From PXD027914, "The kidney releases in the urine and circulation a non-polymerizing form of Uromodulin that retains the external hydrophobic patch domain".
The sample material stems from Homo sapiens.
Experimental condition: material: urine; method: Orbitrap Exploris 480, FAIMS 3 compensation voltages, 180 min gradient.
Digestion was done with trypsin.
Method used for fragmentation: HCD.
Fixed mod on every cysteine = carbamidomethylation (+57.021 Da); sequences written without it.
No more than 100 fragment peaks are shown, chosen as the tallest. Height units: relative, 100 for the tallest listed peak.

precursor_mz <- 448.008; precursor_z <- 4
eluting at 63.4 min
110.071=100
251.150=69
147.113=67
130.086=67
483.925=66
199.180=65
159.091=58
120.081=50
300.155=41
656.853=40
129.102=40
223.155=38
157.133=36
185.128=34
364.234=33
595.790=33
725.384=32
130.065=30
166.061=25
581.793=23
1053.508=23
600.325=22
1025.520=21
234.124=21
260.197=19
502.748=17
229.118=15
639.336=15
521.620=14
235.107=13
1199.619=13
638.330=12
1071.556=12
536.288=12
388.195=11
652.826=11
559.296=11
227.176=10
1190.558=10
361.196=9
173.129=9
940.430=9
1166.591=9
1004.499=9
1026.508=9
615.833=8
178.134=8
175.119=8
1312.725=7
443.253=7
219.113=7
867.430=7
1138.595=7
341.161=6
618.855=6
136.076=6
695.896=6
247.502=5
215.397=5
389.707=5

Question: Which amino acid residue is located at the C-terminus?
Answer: Lysine (K).

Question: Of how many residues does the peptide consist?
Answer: Peptide length = 15 residues.

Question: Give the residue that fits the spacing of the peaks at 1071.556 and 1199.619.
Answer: The residue matching the gap of 128.063 is glutamine (Q), residue mass 128.059.

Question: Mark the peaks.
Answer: imm(H) (110.071) | y1-H2O (129.102) | y1-NH3 (130.086) | y1 (147.113) | imm(W) (159.091) | a2 (199.180) | LH-CO internal (223.155) | b2 (227.176) | LH internal (251.150) | y2 (260.197) | PGW internal (341.161) | LLH internal (364.234) | y7^2 (443.253) | y12^3 (483.925) | y13^3 (521.620) | y9^2 (536.288) | y11^2 (656.853) | y12^2 (725.384) | y9 (1071.556) | y10 (1199.619)

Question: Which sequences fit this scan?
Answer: LLLHLQGEREPGWIK
Match confidence: 99%

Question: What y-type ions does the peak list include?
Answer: y1, y2, y7, y9, y10, y11, y12 and y13.

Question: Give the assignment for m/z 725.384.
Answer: Assignment for m/z 725.384: y12^2, i.e. the last 12 residues (HLQGEREPGWIK), charge 2+.

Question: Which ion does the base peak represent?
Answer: The peak at m/z 110.071 is assigned to imm(H), which represents the immonium ion of histidine.